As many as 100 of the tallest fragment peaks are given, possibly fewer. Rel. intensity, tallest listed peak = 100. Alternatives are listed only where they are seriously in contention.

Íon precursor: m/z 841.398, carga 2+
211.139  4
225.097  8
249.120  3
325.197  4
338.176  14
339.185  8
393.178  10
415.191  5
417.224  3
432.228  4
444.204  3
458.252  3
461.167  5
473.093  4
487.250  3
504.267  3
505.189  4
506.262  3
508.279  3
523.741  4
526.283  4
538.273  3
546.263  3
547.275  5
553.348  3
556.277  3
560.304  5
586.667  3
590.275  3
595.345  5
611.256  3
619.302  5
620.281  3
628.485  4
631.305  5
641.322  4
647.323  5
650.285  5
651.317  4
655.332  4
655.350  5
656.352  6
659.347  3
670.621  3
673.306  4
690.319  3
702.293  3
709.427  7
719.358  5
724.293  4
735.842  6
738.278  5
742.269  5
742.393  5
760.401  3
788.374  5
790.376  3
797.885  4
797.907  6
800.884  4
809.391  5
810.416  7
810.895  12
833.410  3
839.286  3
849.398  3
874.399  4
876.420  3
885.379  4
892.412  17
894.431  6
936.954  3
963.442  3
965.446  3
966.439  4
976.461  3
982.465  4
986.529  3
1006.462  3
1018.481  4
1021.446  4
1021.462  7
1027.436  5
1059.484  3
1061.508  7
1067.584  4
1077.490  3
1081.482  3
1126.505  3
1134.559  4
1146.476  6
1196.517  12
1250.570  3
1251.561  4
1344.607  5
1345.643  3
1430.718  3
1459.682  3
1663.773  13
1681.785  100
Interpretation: SHIFAVNM[Oxidation]FDDIEK (0.90)
PTMs: oxidation on M8
Calculated mass: 1680.7818 Da
Bond coverage: 7 of 13
Measured neutral mass: 1680.781 Da
Residues the ladder does not order: F4-A5, N7-F9, D11-K14
Peak annotations: 1681.785 parent; 338.176 b3; 225.097 b2; 619.302 y5; 1027.436 y8; 655.350 b6; 1344.607 y11; 809.391 parent-CH4SO++; 797.885 y13++; 523.741 b9-NH3++; 504.267 y4; 963.442 y8-CH4SO; 556.277 b5; 538.273 b5-H2O; 1126.505 y9; 849.398 y7-CH4SO; 590.275 y10-H2O++

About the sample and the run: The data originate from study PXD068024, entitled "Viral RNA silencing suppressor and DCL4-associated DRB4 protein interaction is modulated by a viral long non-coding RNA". Taxon: Nicotiana benthamiana. Sample details: material: leaf; treatment: TurboID-EYFP-p14 (bait); extract: streptavidin enrichment of biotinylated proteins; dose: 200 µM biotin; time: 40 h post-infiltration plus 6 h biotin; method: timsTOF Pro 2, DDA. Proteolysis was carried out with trypsin.